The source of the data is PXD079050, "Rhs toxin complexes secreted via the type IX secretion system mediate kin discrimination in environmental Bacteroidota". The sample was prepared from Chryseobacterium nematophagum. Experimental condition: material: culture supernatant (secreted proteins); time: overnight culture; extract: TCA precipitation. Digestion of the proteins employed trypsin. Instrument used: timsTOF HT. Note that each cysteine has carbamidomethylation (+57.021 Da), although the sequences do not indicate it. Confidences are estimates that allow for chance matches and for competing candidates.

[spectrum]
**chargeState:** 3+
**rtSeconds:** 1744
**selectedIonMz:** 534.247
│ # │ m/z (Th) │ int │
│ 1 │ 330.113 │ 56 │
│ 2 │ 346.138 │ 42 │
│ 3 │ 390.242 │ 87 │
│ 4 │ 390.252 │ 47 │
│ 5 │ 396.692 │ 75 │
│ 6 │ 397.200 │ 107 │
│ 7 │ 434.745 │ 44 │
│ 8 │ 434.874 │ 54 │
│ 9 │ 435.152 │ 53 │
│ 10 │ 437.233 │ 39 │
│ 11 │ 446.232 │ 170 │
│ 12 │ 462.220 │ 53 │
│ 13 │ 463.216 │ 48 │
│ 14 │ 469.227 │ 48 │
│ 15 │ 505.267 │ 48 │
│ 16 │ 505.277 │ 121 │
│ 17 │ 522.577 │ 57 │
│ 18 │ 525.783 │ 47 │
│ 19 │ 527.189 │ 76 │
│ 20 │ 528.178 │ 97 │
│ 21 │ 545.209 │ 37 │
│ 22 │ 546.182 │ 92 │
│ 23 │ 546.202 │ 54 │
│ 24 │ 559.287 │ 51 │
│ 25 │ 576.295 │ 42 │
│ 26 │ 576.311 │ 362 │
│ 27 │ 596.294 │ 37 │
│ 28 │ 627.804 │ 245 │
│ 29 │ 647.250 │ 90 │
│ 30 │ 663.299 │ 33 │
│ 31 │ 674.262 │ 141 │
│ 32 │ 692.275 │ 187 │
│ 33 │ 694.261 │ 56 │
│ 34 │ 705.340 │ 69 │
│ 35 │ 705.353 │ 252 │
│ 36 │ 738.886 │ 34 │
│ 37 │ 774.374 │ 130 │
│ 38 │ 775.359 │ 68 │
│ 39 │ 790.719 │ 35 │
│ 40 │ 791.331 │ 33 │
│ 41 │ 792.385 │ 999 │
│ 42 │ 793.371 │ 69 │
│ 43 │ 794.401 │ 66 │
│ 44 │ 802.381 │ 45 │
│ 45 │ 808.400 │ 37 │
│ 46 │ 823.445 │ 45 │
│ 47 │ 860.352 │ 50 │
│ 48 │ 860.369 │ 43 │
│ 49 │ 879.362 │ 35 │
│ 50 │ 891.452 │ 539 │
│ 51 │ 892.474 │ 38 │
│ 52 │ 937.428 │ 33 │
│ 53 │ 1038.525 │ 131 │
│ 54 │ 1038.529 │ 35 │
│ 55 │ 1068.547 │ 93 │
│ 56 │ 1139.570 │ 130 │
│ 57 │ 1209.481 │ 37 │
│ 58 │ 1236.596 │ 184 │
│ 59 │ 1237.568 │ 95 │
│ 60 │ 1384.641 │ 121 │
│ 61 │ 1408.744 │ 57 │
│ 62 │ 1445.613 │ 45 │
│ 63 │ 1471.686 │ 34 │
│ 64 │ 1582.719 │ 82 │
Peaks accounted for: 390.242 [y3]; 505.277 [y4]; 576.311 [y5]; 705.353 [y6]; 792.385 [y7]; 396.692 [y7++]; 891.452 [y8]; 446.232 [y8++]; 1038.525 [y9]; 1139.570 [y10]; 627.804 [y11++]; 559.287 [y5-NH3]; 774.374 [y7-H2O]; 775.359 [y7-NH3]; 1236.596 [y11-H2O]; 1237.568 [y11-NH3]; 330.113 [b3-NH3]; 545.209 [b5-H2O]; 546.182 [b5-NH3]; 692.275 [b6-H2O]; 791.331 [b7-H2O]; 879.362 [b8-NH3]; 435.152 [internal SMDT]; 463.216 [internal DTFV]
Ranked matches:
#1 QSMDTFVSQ(deam)ADKSR: 99%
Mods: deamidation on Q9 | Matched intensity: 65% | Bond coverage: 9 of 13 | Measured neutral mass: 1599.719 Da | Stretches of unproven order: Q1-M3, K12-R14